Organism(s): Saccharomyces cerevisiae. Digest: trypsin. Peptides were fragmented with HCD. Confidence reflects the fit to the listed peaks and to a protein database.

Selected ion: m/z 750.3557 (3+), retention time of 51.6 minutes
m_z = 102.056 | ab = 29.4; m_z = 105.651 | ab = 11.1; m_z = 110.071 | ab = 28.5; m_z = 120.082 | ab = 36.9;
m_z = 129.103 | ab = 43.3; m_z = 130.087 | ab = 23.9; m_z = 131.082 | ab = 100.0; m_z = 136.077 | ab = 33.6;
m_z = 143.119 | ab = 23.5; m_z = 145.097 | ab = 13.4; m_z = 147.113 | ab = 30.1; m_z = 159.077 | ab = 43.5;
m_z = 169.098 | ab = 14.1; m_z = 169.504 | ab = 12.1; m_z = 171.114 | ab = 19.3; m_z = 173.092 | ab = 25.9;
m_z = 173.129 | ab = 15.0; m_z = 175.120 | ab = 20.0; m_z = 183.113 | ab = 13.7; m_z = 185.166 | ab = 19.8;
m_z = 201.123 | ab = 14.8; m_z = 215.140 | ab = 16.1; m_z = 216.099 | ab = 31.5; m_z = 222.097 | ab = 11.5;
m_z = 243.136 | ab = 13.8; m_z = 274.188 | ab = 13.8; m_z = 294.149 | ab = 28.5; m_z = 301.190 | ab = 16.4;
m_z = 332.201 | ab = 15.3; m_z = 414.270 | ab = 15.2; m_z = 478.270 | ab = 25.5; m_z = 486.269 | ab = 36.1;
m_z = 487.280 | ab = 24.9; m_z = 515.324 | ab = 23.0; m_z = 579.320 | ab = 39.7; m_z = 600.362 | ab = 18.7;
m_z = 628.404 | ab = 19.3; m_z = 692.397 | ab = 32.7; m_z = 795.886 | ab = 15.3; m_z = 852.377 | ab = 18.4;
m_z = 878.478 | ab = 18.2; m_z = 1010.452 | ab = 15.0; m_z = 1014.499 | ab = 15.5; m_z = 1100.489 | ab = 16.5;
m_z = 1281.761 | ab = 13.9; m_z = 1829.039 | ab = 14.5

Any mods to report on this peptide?
Yes, modified as follows: oxidation on M20.

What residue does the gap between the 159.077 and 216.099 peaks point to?
The gap amounts to 57.022; the matching residue is glycine (G) at residue mass 57.021.

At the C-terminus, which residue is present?
Lysine [K].

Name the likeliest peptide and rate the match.
SAGLENSHVDMTEDAITALM(ox)K
Estimated probability: 99%
Not ruled out: none

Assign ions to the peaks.
102.056 E immonium
110.071 H immonium
129.103 y1-H2O
130.087 y1-NH3
131.082 a2
147.113 y1
159.077 b2
216.099 b3
294.149 y2
414.270 y4-CH4SO
478.270 y4
515.324 y5-CH4SO
579.320 y5
628.404 y6-CH4SO
692.397 y6
795.886 y14++
878.478 y8
1010.452 b10

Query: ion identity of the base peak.
Peak at m/z 131.082, assigned a2: the first 2 residues (SA), charge 1+, minus CO.

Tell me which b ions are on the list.
b2, b3 and b10.

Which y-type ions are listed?
y1, y2, y4, y5, y6, y8 and y14.